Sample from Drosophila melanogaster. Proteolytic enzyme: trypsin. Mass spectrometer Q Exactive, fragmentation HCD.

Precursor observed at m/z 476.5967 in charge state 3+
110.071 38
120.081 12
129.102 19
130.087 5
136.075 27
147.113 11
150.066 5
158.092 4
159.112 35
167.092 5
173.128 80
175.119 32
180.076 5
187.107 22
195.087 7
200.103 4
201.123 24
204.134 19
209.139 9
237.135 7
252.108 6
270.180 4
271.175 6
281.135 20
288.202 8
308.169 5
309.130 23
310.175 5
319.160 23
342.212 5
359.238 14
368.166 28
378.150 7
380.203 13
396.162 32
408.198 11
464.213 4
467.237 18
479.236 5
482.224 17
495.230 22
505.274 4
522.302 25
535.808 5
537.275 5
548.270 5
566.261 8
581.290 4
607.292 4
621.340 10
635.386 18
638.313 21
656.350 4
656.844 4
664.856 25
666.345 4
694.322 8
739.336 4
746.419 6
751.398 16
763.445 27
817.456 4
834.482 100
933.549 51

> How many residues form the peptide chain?
It contains 14 residues.

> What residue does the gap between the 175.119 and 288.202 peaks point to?
The gap is 113.083, which matches leucine or isoleucine (L/I), residue mass 113.084.

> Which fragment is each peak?
175.119 y1, 288.202 y2, 359.238 y3, 522.302 y4, 635.386 y5, 763.445 y6, 834.482 y7, 933.549 y8, 535.808 y9 2+, 621.340 y12 2+, 664.856 y13 2+, 187.107 b2, 495.230 b6, 158.092 y1-NH3, 271.175 y2-NH3, 342.212 y3-NH3, 505.274 y4-NH3, 746.419 y6-NH3, 817.456 y7-NH3, 159.112 a2, 467.237 a6, 167.092 internal GH-CO, 195.087 internal GH, 200.103 internal AQ, 209.139 internal HV-CO, 237.135 internal HV, 252.108 internal GGH, 308.169 internal HVA, 309.130 internal GGGH, 110.071 immonium H, 136.075 immonium Y

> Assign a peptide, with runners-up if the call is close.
{"VSGGGHVAQIYAIR": 0.99}

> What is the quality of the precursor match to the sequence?
The calculated m/z is 476.5966, so the error is +0.1 ppm.

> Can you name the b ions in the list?
b2 and b6.

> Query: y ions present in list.
y1, y2, y3, y4, y5, y6, y7, y8, y9, y12 and y13.

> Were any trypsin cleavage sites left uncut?
No site was missed.